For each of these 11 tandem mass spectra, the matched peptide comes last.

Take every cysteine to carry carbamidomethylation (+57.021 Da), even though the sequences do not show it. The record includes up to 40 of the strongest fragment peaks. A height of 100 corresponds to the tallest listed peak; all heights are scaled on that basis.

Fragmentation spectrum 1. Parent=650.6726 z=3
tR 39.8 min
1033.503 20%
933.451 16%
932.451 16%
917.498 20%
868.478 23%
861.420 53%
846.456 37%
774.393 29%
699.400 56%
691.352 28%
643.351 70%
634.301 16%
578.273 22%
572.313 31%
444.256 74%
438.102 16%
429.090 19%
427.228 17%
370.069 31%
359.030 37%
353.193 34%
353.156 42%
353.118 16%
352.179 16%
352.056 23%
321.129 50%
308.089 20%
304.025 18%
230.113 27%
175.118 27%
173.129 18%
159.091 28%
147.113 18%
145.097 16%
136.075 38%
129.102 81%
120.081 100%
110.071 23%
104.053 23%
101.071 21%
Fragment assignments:
y_1 +R 175.118
y_4 +PAT 444.256
y_5 +Q 572.313
y_6 +A 643.351
y_7 +M 774.393
y_8 +S 861.420
y_9 +A 932.451
y_10 +T 1033.503
b_6 699.400
b_7 +F 846.456
b_8 +A 917.498
y_4-NH3 427.228
imm. Q 101.071
imm. M 104.053
imm. F 120.081
y_9 13C 933.451
Best hit: IRNLMAFATASMAQPATR
Probability correct: 99%
Alternatives: none
Share of listed intensity explained: 48%
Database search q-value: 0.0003
Protein's organism: Homo sapiens

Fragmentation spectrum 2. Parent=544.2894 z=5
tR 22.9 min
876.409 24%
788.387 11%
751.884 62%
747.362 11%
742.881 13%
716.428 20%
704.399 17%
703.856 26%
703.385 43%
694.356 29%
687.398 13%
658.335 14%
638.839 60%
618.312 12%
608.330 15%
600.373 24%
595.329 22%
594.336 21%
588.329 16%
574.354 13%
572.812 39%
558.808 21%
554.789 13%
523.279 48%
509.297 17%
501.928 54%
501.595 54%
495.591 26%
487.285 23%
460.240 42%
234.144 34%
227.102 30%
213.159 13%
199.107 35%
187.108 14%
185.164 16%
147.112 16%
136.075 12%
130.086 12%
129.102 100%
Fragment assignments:
y_1 +K 147.112
y_2 +S 234.144
y_4 +PE 460.240
y_5 +K 588.329
y_6 +K 716.428
y_9²⁺ +TTV 509.297
y_11²⁺ +GD 595.329
y_12²⁺ +S 638.839
y_14²⁺ +PE 751.884
y_14³⁺ 501.595
b_5 487.285
b_6 +L 600.373
b_7 +S 687.398
b_10²⁺ +KDD 523.279
b_11²⁺ +V 572.812
b_12²⁺ +A 608.330
y_1-H2O 129.102
y_1-NH3 130.086
y_13-H2O²⁺ 694.356
y_14-H2O²⁺ 742.881
internal-VL-CO 185.164
internal-SV 187.108
internal-PE-CO 199.107
internal-VL 213.159
internal-PE 227.102
y_14³⁺ 13C 501.928
Best hit: KTASVLSKDDVAPESGDTTVKKPESK
Probability correct: 99%
Alternatives: none
Share of listed intensity explained: 76%
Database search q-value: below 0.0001
Protein's organism: Homo sapiens

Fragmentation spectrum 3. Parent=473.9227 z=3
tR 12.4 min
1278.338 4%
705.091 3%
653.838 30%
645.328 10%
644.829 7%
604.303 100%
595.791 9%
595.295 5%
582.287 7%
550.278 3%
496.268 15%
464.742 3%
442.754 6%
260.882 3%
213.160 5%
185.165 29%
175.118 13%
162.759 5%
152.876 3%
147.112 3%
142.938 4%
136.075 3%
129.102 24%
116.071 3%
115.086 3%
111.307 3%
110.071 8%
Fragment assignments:
y_1 +K 147.112
y_8²⁺ 496.268
y_10²⁺ +DT 604.303
y_11²⁺ +V 653.838
b_2 +LV 213.160
y_1-H2O 129.102
y_2-NH3²⁺ 116.071
y_10-H2O²⁺ 595.295
y_10-NH3²⁺ 595.791
y_11-H2O²⁺ 644.829
y_11-NH3²⁺ 645.328
a_2 185.165
Best hit: LVDTAWLEIMTK
Probability correct: 90%
Alternatives: none
Share of listed intensity explained: 77%
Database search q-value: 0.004
Protein's organism: Homo sapiens

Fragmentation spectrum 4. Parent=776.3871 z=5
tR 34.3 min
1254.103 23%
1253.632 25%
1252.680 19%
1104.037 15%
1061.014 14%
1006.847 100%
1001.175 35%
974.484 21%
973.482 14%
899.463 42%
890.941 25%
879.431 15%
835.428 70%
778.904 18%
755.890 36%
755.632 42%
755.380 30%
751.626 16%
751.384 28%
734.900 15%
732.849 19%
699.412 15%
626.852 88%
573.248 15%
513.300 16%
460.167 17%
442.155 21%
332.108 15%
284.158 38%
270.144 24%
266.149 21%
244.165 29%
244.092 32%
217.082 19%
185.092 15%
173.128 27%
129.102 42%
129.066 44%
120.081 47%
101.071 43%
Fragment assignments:
y_2 +PK 244.165
y_6 699.412
y_12²⁺ 626.852
y_16²⁺ 835.428
y_17²⁺ +Q 899.463
y_28³⁺ 974.484
y_29³⁺ +P 1006.847
b_2 +GA 129.066
b_3 +D 244.092
b_5 +SE 460.167
b_6 +L 573.248
y_1-H2O 129.102
y_17-NH3²⁺ 890.941
b_5-H2O 442.155
a_2 101.071
internal-PS 185.092
internal-SE 217.082
internal-VPS-H2O 266.149
internal-VPS 284.158
internal-DSE 332.108
internal-PSVTK 513.300
imm. F 120.081
Best hit: GADSELSTVPSVTKTQASSSFQDSSQPAGKAEGIREPK
Probability correct: 90%
Alternatives: none
Share of listed intensity explained: 65%
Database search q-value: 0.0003
Protein's organism: Homo sapiens

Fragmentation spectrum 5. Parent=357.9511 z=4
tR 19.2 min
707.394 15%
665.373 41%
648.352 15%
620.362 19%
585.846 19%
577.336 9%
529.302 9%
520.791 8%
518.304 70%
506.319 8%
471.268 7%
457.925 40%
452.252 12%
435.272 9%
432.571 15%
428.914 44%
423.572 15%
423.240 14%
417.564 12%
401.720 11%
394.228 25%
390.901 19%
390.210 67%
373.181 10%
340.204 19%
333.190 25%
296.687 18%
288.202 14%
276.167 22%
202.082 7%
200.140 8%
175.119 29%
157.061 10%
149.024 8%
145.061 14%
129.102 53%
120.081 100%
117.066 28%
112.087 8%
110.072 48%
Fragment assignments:
y_1 +R 175.119
y_2 +T 276.167
y_3 +N 390.210
y_4 +K 518.304
y_5 +F 665.373
y_5²⁺ 333.190
y_6²⁺ +H 401.720
y_8²⁺ +RV 529.302
y_9²⁺ +L 585.846
y_9³⁺ 390.901
y_10³⁺ +N 428.914
y_11³⁺ +S 457.925
b_2 +GS 145.061
y_3-NH3 373.181
y_5-NH3 648.352
y_8-NH3²⁺ 520.791
y_9-NH3²⁺ 577.336
a_2 117.066
internal-SN 202.082
internal-SNLR 471.268
internal-LRVH 506.319
imm. H 110.072
imm. R-NH3 112.087
imm. F 120.081
Best hit: GSNLRVHFKNTR
Probability correct: 99%
Alternatives: none
Share of listed intensity explained: 71%
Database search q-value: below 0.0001
Protein's organism: Homo sapiens

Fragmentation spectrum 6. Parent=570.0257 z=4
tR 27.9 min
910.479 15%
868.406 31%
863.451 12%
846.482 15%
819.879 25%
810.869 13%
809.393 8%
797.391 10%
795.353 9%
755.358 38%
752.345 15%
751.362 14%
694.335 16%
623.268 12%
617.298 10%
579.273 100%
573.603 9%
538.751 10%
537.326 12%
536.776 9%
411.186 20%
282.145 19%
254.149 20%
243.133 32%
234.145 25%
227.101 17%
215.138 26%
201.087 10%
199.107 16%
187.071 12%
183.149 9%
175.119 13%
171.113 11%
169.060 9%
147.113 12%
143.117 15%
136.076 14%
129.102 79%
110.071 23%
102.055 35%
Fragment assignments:
y_1 +K 147.113
y_2 +S 234.145
y_5 +MEE 623.268
y_6 +K 751.362
y_12²⁺ 755.358
y_13²⁺ +E 819.879
y_14²⁺ +P 868.406
y_14³⁺ 579.273
b_2 +EG 187.071
y_1-H2O 129.102
y_13-H2O²⁺ 810.869
b_2-H2O 169.060
b_3-H2O 282.145
b_4-H2O 411.186
a_1 102.055
internal-GL-CO 143.117
internal-GL 171.113
internal-PE-CO 199.107
internal-LE-CO 215.138
internal-PE 227.101
internal-LE 243.133
Best hit: EGLELPEDEEEKKKMEESK
Probability correct: 90%
Alternatives: none
Share of listed intensity explained: 70%
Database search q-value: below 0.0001

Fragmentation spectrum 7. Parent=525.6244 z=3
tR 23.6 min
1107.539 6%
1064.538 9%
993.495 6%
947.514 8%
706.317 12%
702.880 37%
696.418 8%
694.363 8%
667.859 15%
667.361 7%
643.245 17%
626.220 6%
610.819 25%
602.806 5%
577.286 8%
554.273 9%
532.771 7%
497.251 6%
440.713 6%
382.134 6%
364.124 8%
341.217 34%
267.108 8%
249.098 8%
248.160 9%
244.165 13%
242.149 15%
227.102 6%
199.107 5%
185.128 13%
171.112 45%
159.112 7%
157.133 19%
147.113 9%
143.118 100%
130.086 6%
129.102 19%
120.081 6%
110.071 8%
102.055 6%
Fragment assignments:
y_1 +K 147.113
y_2 +P 244.165
y_3 +P 341.217
y_6 +QRA 696.418
y_8 +NH 947.514
y_9 +C 1107.539
y_9²⁺ 554.273
y_10²⁺ +L 610.819
y_11²⁺ +I 667.361
y_12²⁺ +A 702.880
b_2 +AV 171.112
b_3 +A 242.149
y_1-H2O 129.102
y_1-NH3 130.086
y_12-NH3²⁺ 694.363
a_2 143.118
internal-AI-CO 157.133
internal-AI 185.128
imm. H 110.071
Best hit: AVAILCNHQRAPPK
Probability correct: 99%
Alternatives: none
Share of listed intensity explained: 70%
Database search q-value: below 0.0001
Protein's organism: Homo sapiens

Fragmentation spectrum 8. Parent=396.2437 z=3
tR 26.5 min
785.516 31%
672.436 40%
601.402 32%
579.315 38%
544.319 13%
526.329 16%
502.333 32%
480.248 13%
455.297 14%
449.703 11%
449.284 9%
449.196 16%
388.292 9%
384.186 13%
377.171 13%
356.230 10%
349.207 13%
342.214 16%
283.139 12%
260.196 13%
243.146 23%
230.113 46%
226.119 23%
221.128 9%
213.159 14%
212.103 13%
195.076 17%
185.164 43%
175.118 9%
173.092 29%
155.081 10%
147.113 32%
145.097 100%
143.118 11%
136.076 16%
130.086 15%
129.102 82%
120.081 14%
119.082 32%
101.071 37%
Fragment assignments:
y_1 +K 147.113
y_2 +I 260.196
y_3 +K 388.292
y_4 +N 502.333
y_5 +V 601.402
y_6 +A 672.436
y_7 +L 785.516
b_2 +TA 173.092
y_1-H2O 129.102
y_1-NH3 130.086
b_2-H2O 155.081
b_4-H2O 384.186
a_2 145.097
internal-VNK 342.214
internal-NKI 356.230
internal-VNKI 455.297
imm. Q 101.071
Best hit: TATQLAVNKIK
Probability correct: 99%
Alternatives: none
Share of listed intensity explained: 55%
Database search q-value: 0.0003
Protein's organism: Homo sapiens

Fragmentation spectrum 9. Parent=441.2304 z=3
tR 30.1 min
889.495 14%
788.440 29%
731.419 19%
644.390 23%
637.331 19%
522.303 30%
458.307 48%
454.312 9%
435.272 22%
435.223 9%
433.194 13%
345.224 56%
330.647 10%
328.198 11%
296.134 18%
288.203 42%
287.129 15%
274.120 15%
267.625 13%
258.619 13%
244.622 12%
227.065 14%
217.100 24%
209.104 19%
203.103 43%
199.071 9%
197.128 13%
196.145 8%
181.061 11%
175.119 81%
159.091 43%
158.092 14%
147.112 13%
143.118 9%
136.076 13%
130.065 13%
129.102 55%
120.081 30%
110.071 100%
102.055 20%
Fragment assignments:
y_1 +R 175.119
y_2 +L 288.203
y_3 +G 345.224
y_4 +I 458.307
y_5 +W 644.390
y_6 +S 731.419
y_7 +G 788.440
y_8 +T 889.495
b_2 +HA 209.104
b_3 +S 296.134
b_4 +H 433.194
b_4²⁺ 217.100
b_5²⁺ +T 267.625
y_1-NH3 158.092
y_3-NH3 328.198
b_5-H2O²⁺ 258.619
b_6-H2O²⁺ 287.129
b_7-H2O²⁺ 330.647
prec-H2O³⁺ 435.223
internal-SW 274.120
imm. H 110.071
imm. W 159.091
Best hit: HASHTGSWIGLR
Probability correct: 99%
Alternatives: none
Share of listed intensity explained: 65%
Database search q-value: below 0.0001
Protein's organism: Homo sapiens

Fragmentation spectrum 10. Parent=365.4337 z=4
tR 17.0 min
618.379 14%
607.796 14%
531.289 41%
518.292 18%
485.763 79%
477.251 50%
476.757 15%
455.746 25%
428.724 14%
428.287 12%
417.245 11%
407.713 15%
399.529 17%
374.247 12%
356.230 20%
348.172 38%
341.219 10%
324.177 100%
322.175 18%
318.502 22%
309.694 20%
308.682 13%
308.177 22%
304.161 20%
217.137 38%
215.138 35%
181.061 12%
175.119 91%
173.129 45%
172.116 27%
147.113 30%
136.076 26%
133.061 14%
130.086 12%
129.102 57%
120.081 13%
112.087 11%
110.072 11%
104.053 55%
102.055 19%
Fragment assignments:
y_1 +R 175.119
y_4²⁺ +RER 308.682
y_7²⁺ +PQE 485.763
y_7³⁺ 324.177
y_9²⁺ +ED 607.796
y_6-NH3²⁺ 428.724
y_7-H2O²⁺ 476.757
y_7-NH3²⁺ 477.251
a_2 217.137
imm. E 102.055
imm. M 104.053
imm. R-NH3 112.087
Best hit: MLEDPQERERR
Probability correct: 90%
Alternatives: none
Share of listed intensity explained: 45%
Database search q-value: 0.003
Protein's organism: Homo sapiens

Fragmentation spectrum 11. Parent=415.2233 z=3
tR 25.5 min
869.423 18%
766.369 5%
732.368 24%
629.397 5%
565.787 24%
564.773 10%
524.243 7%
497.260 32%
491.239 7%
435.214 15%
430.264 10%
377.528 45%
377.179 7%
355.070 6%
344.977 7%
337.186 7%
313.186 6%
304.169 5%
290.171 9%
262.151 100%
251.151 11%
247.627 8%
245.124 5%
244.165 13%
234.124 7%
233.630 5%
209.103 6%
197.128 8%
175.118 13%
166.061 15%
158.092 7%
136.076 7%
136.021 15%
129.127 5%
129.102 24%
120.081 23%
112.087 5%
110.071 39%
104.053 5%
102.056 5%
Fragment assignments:
y_1 +R 175.118
y_2 +S 262.151
y_3 +D 377.179
y_4 +F 524.243
y_6 +EI 766.369
y_8²⁺ +AR 497.260
y_9²⁺ +H 565.787
y_9³⁺ 377.528
b_2 +IH 251.151
b_5²⁺ +ARE 304.169
y_1-NH3 158.092
y_2-NH3 245.124
internal-HA 209.103
imm. E 102.056
imm. H 110.071
imm. R-NH3 112.087
imm. F 120.081
Best hit: IHAREIFDSR
Probability correct: 99%
Alternatives: none
Share of listed intensity explained: 59%
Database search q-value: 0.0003
Protein's organism: Homo sapiens

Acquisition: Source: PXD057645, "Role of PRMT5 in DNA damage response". Origin (species): Homo sapiens. Recorded for this sample: treatment: untreated. Protease used: trypsin. MS/MS on Orbitrap Exploris 240, fragmentation by HCD.